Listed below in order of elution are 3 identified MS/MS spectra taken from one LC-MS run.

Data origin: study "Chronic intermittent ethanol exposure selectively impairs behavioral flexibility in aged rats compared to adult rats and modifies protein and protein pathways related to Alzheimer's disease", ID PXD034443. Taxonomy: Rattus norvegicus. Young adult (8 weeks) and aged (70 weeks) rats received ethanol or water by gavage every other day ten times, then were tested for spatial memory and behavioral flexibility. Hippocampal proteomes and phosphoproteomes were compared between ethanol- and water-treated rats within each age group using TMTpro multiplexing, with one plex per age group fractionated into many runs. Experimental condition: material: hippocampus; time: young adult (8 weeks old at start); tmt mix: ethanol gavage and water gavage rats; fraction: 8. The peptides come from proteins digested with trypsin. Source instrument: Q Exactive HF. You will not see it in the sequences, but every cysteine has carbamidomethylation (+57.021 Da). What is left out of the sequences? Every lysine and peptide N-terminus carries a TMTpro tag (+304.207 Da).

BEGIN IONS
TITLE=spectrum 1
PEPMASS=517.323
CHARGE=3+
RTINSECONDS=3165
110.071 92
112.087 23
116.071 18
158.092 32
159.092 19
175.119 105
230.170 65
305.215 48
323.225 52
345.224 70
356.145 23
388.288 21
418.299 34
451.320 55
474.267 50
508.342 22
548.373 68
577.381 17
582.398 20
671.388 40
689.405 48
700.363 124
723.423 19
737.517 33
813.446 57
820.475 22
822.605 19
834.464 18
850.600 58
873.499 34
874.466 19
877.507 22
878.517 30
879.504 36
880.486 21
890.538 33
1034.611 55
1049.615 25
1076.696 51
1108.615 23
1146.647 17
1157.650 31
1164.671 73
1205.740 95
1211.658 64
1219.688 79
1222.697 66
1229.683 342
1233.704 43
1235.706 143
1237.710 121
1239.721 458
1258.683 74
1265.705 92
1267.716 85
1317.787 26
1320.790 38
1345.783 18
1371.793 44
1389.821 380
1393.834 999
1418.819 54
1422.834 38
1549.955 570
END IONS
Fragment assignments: precursor = 1549.955, y6 = 700.363, y1 = 175.119, b5 = 1205.740, y3 = 345.224, b2 = 850.600, y7 = 813.446, b4 = 1076.696, y4 = 474.267, whole tag = 305.215, b1 = 737.517, y1-NH3 = 158.092, Imm-R-NH3 = 112.087, a2 = 822.605
Matches:
1) KLPEELGR (confidence 90%)

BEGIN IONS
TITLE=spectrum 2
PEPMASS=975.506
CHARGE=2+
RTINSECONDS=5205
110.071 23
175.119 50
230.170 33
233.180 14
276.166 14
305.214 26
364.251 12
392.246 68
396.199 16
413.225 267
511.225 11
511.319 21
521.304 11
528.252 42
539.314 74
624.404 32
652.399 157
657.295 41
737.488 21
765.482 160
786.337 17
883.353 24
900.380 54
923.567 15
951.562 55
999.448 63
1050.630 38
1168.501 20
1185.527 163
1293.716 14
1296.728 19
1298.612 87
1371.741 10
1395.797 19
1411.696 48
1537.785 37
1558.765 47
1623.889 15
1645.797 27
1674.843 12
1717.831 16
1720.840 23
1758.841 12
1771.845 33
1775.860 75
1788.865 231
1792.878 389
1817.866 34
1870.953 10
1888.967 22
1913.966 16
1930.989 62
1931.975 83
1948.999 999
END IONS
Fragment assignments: y3 = 413.225, y9 = 1185.527, b4 = 765.482, b3 = 652.399, y10 = 1298.612, b2 = 539.314, b1 = 392.246, y8 = 999.448, b5 = 951.562, y7 = 900.380, y1 = 175.119, y11 = 1411.696, y12 = 1558.765, y4 = 528.252, y5 = 657.295, b6 = 1050.630, b10 = 1537.785, a3 = 624.404, whole tag = 305.214, y7-NH3 = 883.353, Imm-H = 110.071, a2 = 511.319, a4 = 737.488, y9-NH3 = 1168.501, y6 = 786.337, y3-NH3 = 396.199, a5 = 923.567, y2 = 276.166, b8 = 1293.716, b11 = 1674.843, a1 = 364.251, b2-H2O = 521.304, y4-NH3 = 511.225
Matches:
1) SFLIWVNEEDHTR (confidence 99%)

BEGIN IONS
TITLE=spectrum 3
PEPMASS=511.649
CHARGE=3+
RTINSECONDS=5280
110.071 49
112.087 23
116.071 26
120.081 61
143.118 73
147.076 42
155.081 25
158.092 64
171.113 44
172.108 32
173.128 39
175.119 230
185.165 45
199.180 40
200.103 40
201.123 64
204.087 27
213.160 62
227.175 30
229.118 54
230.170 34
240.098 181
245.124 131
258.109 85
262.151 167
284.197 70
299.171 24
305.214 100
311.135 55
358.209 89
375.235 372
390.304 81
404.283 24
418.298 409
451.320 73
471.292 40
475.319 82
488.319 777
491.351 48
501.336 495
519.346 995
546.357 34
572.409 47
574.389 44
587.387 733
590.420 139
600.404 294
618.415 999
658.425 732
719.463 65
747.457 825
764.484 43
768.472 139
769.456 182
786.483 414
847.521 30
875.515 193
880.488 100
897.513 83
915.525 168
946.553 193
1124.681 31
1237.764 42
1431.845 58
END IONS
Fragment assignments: b3 = 618.415, b2 = 519.346, b4 = 747.457, y4 = 488.319, y5 = 587.387, y6 = 658.425, b2-H2O = 501.336, y7 = 786.483, b1 = 418.298, y3 = 375.235, b3-H2O = 600.404, y1 = 175.119, b6 = 946.553, b5 = 875.515, y7-NH3 = 769.456, EQ-H2O internal = 240.098, y8 = 915.525, y2 = 262.151, a3 = 590.420, y7-H2O = 768.472, y2-NH3 = 245.124, whole tag = 305.214, y3-NH3 = 358.209, EQ internal = 258.109, y8-H2O = 897.513, a1 = 390.304, AV-CO internal = 143.118, AVL internal = 284.197, a4 = 719.463, TV internal = 201.123, y1-NH3 = 158.092, VL internal = 213.160, VE internal = 229.118, a2 = 491.351, VL-CO internal = 185.165, AV internal = 171.113, y4-NH3 = 471.292, LL-CO internal = 199.180, QA internal = 200.103, TV-CO internal = 173.128, QA-CO internal = 172.108, LL internal = 227.175, a5 = 847.521, QAV internal = 299.171, Imm-R-NH3 = 112.087
Matches:
1) LTVEQAVLLSR (confidence 99%)